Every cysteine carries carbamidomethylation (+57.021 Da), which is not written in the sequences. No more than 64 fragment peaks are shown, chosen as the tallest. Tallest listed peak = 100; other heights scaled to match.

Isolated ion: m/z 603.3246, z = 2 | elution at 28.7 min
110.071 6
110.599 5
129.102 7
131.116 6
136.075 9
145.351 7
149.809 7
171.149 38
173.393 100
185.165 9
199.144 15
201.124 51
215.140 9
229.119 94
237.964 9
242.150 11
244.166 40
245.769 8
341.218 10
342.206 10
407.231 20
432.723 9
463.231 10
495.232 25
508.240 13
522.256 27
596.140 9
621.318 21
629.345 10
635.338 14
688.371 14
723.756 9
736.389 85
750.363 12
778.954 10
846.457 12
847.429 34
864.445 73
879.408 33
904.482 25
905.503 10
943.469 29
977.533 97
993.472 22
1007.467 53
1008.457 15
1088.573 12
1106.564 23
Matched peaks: 244.166 = y2 +PK; 407.231 = y3 +Y; 522.256 = y4 +D; 635.338 = y5 +I; 736.389 = y6 +T; 864.445 = y7 +Q; 432.723 = y7^2; 977.533 = y8 +I; 1106.564 = y9 +E; 229.119 = b2 +VE; 342.206 = b3 +I; 129.102 = y1-H2O; 847.429 = y7-NH3; 1088.573 = y9-H2O; 201.124 = a2; 215.140 = internal TI; 242.150 = internal IQ; 136.075 = imm. Y
Rank 1: VEIQTIDYPK (99%)
PTMs: none
Formula: C55H88N12O18
Monoisotopic mass: 1204.6340 Da
Error: +0.6 ppm
Explained intensity: 53%
Bond coverage: 8 of 9
Precursor neutral mass: 1204.635 Da

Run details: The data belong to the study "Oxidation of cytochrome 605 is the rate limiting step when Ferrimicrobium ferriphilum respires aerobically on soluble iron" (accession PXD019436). The biological source of the sample is Ferrimicrobium acidiphilum DSM 19497. Recorded for this sample: run type: fraction series; strain: DSM 19497; material: cells; fraction: basic reverse phase fraction 07. The protein sample was treated with trypsin for digestion. Acquisition: HCD on Orbitrap Fusion.